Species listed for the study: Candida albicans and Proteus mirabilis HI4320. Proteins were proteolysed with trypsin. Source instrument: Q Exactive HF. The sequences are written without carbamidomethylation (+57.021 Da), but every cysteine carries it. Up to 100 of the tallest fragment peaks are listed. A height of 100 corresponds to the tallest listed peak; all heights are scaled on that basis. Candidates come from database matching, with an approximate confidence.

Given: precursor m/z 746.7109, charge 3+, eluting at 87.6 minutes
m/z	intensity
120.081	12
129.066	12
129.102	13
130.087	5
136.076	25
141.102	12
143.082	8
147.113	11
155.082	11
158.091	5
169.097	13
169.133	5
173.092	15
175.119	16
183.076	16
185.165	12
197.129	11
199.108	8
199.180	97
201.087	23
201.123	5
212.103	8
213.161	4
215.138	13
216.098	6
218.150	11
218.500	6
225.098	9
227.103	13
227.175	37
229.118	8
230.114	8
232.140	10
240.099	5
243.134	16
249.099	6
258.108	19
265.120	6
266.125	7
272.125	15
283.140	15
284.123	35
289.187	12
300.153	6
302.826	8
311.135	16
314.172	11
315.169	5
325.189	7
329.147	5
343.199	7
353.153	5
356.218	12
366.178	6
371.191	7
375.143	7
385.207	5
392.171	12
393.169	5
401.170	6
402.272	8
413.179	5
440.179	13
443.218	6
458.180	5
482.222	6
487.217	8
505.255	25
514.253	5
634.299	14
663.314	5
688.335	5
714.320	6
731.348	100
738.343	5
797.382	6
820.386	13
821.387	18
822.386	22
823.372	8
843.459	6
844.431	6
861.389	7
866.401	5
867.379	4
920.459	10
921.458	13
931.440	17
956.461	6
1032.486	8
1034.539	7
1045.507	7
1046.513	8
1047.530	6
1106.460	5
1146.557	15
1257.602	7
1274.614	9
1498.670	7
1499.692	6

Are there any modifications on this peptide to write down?
Negative.

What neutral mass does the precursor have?
From (m/z − 1.00728) × 3 we get 2237.111 Da.

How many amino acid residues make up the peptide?
Number of residues: 20.

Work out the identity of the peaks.
175.119 -> y1, 232.140 -> y2, 392.171 -> y3, 505.255 -> y4, 634.299 -> y5, 731.348 -> y6, 366.178 -> y6(2+), 844.431 -> y7, 1045.507 -> y9, 1146.557 -> y10, 1274.614 -> y11, 227.175 -> b2, 356.218 -> b3, 158.091 -> y1-NH3, 375.143 -> y3-NH3, 714.320 -> y6-NH3, 514.253 -> y9-H2O(2+), 199.180 -> a2, 272.125 -> EAA internal, 314.172 -> IEA internal, 385.207 -> IEAA internal, 1046.513 -> y9 13C

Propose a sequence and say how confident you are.
IIEAAELSHQTNSLPEICGR (high, 99%)
Likely also present: EAGAELVGMDDLAAK, charge 2, m/z 745.36; its peaks: 147.113 -> y1, 201.087 -> b2, 218.150 -> y2, 258.108 -> b3, 289.187 -> y3, 329.147 -> b4, 402.272 -> y4, 820.386 -> y8